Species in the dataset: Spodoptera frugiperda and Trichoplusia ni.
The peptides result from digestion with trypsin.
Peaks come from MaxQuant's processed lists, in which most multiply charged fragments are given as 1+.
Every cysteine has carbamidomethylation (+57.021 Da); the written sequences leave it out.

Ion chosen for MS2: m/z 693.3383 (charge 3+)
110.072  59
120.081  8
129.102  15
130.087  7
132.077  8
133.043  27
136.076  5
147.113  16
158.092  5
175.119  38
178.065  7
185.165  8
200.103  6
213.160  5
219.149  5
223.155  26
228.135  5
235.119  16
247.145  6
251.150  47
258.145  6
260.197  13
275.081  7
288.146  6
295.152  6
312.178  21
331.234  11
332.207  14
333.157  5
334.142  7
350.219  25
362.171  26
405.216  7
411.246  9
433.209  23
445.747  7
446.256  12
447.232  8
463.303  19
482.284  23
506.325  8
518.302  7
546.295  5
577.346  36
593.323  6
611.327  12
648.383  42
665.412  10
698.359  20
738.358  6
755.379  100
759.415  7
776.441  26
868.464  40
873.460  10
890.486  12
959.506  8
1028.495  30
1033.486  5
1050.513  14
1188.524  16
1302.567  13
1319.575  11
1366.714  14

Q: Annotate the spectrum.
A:
175.119: y1
312.178: y2
411.246: y3
482.284: y4
611.327: y5
698.359: y6
755.379: y7
868.464: y8
1028.495: y9
1188.524: y10
1302.567: y11
251.150: b2
350.219: b3
463.303: b4
577.346: b5
648.383: b6
776.441: b7
890.486: b8
445.747: b8^2+
1050.513: b9
158.092: y1-NH3
295.152: y2-NH3
738.358: y7-NH3
332.207: b3-H2O
759.415: b7-NH3
873.460: b8-NH3
1033.486: b9-NH3
223.155: a2
185.165: LV-CO internal
200.103: AQ internal
213.160: LV internal
228.135: LN internal
258.145: LGS internal
275.081: NC internal
110.072: H immonium
133.043: C(cam) immonium

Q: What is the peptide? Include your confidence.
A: {"HLVLNAQNCCLGSEAVHR": "almost certain, 99%"}

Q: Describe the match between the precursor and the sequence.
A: A theoretical m/z of 693.3388 puts the error at -0.7 ppm.

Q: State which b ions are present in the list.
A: b2, b3, b4, b5, b6, b7, b8 and b9.

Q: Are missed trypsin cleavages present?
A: Count: 0.